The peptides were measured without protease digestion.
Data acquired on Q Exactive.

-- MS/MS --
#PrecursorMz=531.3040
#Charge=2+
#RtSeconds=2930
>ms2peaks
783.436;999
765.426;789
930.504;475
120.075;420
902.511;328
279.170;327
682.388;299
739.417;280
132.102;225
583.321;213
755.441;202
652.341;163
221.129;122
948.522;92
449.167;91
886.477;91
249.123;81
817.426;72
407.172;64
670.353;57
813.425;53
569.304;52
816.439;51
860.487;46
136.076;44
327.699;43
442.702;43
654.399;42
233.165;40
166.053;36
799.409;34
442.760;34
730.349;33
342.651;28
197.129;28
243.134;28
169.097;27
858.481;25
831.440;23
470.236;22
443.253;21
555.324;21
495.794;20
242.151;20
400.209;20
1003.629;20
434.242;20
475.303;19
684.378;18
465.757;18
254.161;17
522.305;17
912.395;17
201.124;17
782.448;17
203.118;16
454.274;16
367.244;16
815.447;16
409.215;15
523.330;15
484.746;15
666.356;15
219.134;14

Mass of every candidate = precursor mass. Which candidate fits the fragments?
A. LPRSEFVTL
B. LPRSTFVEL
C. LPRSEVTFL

Option C: LPRSEVTFL. Looking at matched b and y ions, we get 7 for A, 7 for B and 10 for C.

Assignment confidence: 0.99
Explained peaks: 132.102: y1, 201.124: int(VT), 221.129: int(TF-CO), 249.123: int(TF), 254.161: int(PR), 279.170: y2, 367.244: b3, 454.274: b4, 465.757: b8(2+), 470.236: int(PRSE), 555.324: a5, 569.304: int(PRSEV), 583.321: b5, 670.353: int(PRSEVT), 682.388: b6, 755.441: a7, 765.426: b7-H2O, 783.436: b7, 902.511: a8, 930.504: b8, 948.522: y8